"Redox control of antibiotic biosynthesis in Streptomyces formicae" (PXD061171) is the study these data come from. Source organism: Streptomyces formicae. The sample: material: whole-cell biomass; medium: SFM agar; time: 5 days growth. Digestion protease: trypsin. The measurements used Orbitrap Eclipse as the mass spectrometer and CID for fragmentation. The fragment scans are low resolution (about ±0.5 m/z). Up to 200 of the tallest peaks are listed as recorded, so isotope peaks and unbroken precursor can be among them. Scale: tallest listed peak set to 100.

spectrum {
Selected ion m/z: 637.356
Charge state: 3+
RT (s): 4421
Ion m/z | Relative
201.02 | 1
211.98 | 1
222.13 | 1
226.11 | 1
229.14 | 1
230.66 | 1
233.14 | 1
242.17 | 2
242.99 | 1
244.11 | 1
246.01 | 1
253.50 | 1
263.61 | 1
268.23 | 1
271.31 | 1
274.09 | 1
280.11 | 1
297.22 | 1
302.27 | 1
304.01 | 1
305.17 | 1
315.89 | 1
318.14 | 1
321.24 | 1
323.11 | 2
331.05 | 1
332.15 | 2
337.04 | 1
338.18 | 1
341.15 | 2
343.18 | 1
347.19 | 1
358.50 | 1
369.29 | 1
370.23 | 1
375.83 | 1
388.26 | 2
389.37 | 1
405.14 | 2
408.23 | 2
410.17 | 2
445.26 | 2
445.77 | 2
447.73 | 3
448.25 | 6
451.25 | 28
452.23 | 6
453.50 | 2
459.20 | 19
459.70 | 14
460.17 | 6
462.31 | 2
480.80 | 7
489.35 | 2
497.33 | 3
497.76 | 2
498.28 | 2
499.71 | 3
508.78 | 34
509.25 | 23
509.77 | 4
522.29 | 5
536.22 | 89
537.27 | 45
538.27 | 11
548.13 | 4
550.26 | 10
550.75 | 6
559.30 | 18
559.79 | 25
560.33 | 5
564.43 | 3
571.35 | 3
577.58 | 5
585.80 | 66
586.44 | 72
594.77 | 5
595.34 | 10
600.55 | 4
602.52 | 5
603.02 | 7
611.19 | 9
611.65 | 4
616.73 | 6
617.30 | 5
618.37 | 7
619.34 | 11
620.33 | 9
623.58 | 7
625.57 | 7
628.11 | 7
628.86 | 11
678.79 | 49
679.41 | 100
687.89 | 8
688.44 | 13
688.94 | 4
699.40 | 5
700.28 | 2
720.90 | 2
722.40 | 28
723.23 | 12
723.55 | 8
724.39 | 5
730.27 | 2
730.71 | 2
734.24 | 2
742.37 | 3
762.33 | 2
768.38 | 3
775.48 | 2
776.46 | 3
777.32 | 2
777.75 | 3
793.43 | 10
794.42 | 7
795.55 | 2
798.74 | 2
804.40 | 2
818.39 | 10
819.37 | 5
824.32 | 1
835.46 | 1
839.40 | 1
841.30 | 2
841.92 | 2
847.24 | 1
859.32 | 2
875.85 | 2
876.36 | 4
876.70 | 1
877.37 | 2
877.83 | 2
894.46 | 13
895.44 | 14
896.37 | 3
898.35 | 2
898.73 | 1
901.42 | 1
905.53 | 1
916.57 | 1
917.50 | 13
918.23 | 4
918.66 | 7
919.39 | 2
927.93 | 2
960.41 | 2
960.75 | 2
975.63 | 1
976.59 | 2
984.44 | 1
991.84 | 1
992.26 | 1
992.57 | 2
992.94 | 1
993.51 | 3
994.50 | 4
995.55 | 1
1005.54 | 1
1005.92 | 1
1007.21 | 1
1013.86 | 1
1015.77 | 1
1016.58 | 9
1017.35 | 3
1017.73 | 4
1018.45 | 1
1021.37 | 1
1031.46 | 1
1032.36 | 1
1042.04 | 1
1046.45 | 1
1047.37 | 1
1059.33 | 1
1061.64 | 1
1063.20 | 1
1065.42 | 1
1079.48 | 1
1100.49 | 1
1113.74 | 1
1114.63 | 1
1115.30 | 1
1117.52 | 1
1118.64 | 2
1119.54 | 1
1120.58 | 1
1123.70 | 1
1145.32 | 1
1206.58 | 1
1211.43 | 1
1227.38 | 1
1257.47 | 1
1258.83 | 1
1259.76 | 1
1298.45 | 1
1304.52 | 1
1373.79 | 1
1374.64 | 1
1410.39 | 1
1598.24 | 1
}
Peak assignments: 447.73 is y8²⁺ | 459.20 is b6²⁺ | 497.33 is y9²⁺ | 508.78 is b7²⁺ | 536.22 is y4 | 550.26 is b8-H2O²⁺ | 559.79 is b8²⁺ | 585.80 is b9-H2O²⁺ | 617.30 is y5-H2O | 678.79 is b11-H2O²⁺ | 687.89 is b11²⁺ | 722.40 is y6 | 723.23 is y6+i | 793.43 is y7 | 818.39 is b5 | 819.37 is b5+i | 894.46 is y8 | 917.50 is b6 | 993.51 is y9 | 1016.58 is b7
Peptide: (+304.21)-LVEGDVVTASVPTYR
ID confidence: strong
Calculated mass: 1909.0481 Da | Explained intensity: 37% | Backbone bonds with an ion: 6 of 14 | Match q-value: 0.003 | Species: Streptomyces formicae | Observed mass: 1909.046 Da